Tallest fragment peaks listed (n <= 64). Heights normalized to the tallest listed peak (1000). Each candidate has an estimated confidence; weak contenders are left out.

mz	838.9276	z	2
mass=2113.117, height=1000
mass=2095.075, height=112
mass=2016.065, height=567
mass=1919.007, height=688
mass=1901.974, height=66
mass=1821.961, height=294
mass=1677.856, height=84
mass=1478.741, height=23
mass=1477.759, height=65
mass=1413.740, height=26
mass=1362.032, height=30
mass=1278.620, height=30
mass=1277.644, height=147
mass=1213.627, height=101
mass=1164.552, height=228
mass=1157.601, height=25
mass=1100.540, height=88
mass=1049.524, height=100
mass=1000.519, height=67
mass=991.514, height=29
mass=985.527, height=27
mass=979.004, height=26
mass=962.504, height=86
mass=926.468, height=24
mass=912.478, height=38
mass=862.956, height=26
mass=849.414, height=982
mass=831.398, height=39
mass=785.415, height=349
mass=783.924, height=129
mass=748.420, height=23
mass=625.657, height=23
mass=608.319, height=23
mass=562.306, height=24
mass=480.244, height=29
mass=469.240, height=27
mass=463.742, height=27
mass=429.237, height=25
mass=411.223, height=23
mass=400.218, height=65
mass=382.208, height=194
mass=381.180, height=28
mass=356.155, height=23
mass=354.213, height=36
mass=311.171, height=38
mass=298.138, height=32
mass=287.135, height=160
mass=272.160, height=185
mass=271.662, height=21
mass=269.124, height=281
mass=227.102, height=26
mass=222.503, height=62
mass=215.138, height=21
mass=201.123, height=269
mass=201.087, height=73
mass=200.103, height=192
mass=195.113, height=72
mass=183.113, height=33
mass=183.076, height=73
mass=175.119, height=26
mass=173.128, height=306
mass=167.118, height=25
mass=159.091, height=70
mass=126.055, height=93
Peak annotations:
381.180,y3 +M[+15.9949]SK
849.414,y8
962.504,y9 +L
1049.524,y10 +S
1164.552,y11 +D
1277.644,y12 +I
1477.759,y14 +SI
200.103,b2 +AQ
287.135,b3 +S
400.218,b4 +I
785.415,y8-CH4SO
831.398,y8-H2O
985.527,y10-CH4SO
183.076,b2-NH3
269.124,b3-H2O
382.208,b4-H2O
356.155,int. PGSN
429.237,int. SIID
469.240,int. PGSNL
Putative IDs: {"AQSIIDSLPGSNLM[+15.9949]SK": 0.99}
Mods: oxidation on M14 | Error: -2.6 ppm | Source protein: ATP synthase subunit 4 (SMACR_00437, A0A8S8ZMA4) | Position in protein: 48-63 | Neutral mass: 1675.841 Da

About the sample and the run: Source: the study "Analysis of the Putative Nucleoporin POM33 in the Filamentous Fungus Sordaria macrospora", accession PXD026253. Material from Sordaria macrospora was analysed. Conditions of this sample: material: mycelium; medium: biomalt maize medium (BMM), liquid; time: 3 days growth; extract: anti-TagRFP-T pulldown, in-gel tryptic digest. Digestion: trypsin. The instrument was Q Exactive HF. Where isotope peaks gave a fragment's charge, it was converted to its singly charged m/z.